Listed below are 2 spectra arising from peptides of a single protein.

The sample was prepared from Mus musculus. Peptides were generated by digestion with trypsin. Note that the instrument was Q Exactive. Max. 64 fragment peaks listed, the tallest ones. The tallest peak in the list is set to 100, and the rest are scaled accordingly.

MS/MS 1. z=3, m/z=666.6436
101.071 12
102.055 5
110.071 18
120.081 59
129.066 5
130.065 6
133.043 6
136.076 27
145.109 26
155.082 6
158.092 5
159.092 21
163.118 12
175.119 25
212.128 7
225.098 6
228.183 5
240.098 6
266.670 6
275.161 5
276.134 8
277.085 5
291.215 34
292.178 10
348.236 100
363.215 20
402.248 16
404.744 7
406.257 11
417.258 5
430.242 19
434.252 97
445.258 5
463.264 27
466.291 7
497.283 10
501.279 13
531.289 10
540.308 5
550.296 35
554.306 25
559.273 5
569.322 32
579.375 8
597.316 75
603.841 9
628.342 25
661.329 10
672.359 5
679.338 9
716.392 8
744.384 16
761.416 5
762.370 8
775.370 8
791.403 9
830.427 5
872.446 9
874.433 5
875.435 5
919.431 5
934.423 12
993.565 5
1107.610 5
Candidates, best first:
- [iTRAQ4plex]-FAAYFQQGDM[Oxidation]ESN[Deamidated]GK[iTRAQ4plex] (99%)
Labelled peaks: {"348.236": "y2", "434.252": "b3", "597.316": "b4", "120.081": "immonium F", "550.296": "y4", "291.215": "y1", "569.322": "a4", "463.264": "y3", "136.076": "immonium Y", "145.109": "whole tag", "363.215": "b2", "744.384": "b5", "101.071": "immonium Q", "934.423": "y8-CH4SO", "406.257": "a3", "661.329": "y5-H2O", "292.178": "b1", "679.338": "y5", "872.446": "b6", "716.392": "a5", "276.134": "internal-FQ", "762.370": "y6-CH4SO", "102.055": "immonium E", "277.085": "internal-M[Oxidation]E"}

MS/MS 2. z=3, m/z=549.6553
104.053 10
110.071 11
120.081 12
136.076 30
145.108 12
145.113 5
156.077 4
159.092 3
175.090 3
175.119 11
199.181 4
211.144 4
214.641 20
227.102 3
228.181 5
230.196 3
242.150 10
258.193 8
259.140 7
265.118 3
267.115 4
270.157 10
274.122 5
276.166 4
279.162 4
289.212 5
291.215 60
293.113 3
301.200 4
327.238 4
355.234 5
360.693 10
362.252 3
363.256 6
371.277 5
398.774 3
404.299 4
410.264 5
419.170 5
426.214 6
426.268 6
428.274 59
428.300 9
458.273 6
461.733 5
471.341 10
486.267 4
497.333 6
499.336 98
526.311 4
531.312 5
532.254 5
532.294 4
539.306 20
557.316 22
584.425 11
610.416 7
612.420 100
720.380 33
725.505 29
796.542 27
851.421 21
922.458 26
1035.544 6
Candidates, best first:
- [iTRAQ4plex]-ILGALIAMYEHK[iTRAQ4plex] (99%)
Labelled peaks: {"612.420": "b5", "499.336": "b4", "291.215": "y1", "428.274": "y2", "720.380": "y4", "136.076": "immonium Y", "725.505": "b6", "796.542": "b7", "922.458": "y6", "557.316": "y3", "851.421": "y5", "214.641": "y2^2+", "539.306": "y3-H2O", "145.108": "whole tag", "110.071": "immonium H", "584.425": "a5", "360.693": "y4^2+", "242.150": "internal-LGA", "104.053": "immonium M", "270.157": "y3-H2O^2+", "471.341": "a4", "428.300": "b3", "258.193": "b1", "426.214": "y5^2+", "1035.544": "y7", "355.234": "internal-LGAL", "371.277": "b2", "461.733": "y6^2+", "410.264": "y2-H2O", "279.162": "y3^2+", "265.118": "internal-YE-CO", "230.196": "a1", "293.113": "internal-YE"}

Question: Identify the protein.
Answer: Glucose-6-phosphate isomerase (Gpi, P06745).

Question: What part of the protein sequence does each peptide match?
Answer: FAAYFQQGDMESNGK (348-362), ILGALIAMYEHK (486-497).

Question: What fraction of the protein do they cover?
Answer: Sequence coverage is 5% (27 of 558 residues).